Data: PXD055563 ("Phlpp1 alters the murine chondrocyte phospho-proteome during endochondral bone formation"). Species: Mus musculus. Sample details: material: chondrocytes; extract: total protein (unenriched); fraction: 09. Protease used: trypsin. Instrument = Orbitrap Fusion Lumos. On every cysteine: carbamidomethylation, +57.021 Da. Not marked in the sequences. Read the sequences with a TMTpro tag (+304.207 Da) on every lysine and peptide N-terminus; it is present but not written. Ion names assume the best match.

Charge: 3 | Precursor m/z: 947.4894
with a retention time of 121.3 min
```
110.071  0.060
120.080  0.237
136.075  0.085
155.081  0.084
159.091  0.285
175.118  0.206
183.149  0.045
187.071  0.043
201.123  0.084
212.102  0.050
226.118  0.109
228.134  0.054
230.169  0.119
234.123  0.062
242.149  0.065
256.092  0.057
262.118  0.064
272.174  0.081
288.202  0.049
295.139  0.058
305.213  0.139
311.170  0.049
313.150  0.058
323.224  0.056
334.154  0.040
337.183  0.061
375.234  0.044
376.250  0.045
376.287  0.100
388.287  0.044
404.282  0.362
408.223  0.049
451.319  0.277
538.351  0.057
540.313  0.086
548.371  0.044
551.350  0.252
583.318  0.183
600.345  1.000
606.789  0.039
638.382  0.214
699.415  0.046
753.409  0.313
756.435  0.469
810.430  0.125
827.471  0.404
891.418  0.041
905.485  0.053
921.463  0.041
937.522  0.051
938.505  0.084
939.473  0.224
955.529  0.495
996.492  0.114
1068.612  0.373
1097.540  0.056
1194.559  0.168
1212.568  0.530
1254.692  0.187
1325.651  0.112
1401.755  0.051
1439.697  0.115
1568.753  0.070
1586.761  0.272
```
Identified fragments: {"175.12": "y1 +R", "288.20": "y2 +L", "375.23": "y3 +S", "600.35": "y6 +PGA", "699.42": "y7 +V", "756.44": "y8 +G", "827.47": "y9 +A", "955.53": "y10 +Q", "1068.61": "y11 +I", "1254.69": "y12 +W", "1401.76": "y13 +F", "404.28": "b1 +V", "551.35": "b2 +F", "638.38": "b3 +S", "753.41": "b4 +N(+0.98)", "810.43": "b5 +G", "939.47": "b6 +E", "996.49": "b7 +G", "1097.54": "b8 +T", "1212.57": "b9 +D", "1325.65": "b10 +I", "1439.70": "b11 +N", "1586.76": "b12 +F", "583.32": "y6-NH3", "937.52": "y10-H2O", "938.51": "y10-NH3", "921.46": "b6-H2O", "1194.56": "b9-H2O", "1568.75": "b12-H2O", "376.29": "a1", "155.08": "int PG", "187.07": "int GE", "201.12": "int SL", "226.12": "int PGA", "228.13": "int IN", "234.12": "int NF-CO", "242.15": "int IQ", "262.12": "int NF", "311.17": "int GVPG", "313.15": "int PGAS", "334.15": "int FW", "120.08": "imm F", "159.09": "imm W", "305.21": "intact tag"}
Proposed sequence: VFSN(+0.98)GEGTDINFWIQAGVPGASLR
Conf.: confident
Molecular formula: C122[13C]7H195N31[15N]2O39; Calculated mass: 2839.4465 Da; Error: -0.1 ppm; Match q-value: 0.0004; Source protein: Carboxypeptidase Q (Cpq, Q9WVJ3); Species: Mus musculus; Observed mass: 2839.446 Da